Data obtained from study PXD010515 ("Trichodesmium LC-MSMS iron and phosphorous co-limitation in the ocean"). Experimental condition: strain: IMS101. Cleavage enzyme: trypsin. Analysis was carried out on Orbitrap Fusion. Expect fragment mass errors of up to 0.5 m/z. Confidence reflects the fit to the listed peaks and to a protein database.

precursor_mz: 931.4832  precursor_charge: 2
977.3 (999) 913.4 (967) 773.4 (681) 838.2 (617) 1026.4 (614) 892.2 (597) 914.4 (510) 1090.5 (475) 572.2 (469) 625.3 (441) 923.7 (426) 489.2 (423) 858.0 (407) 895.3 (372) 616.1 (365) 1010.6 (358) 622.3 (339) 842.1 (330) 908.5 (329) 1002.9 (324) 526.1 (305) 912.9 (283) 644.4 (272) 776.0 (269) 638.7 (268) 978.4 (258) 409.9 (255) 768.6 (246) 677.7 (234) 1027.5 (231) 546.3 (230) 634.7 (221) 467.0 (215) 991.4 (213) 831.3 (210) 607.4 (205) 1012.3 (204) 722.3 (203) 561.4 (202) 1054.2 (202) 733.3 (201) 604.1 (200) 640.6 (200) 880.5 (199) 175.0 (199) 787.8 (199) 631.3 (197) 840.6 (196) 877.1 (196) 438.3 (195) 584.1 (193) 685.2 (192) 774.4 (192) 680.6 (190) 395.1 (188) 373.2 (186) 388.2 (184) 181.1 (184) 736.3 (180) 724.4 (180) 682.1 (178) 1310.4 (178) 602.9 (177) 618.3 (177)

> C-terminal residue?
Lysine, K.

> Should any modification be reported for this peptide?
Yes, this peptide has oxidation on M11.

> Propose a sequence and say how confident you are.
TTNASALILPM(ox)DETLQK (0.99)

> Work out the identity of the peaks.
  977.3 y8
  773.4 y14²⁺
  1090.5 y9
  489.2 y4
  978.4 y8 isotope
  546.3 b6
  733.3 y6
  880.5 y7
  175.0 a2
  631.3 a7
  388.2 y3 or b4
  618.3 y5

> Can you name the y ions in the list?
y4, y5, y6, y7, y8, y9 and y14.

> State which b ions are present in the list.
b6.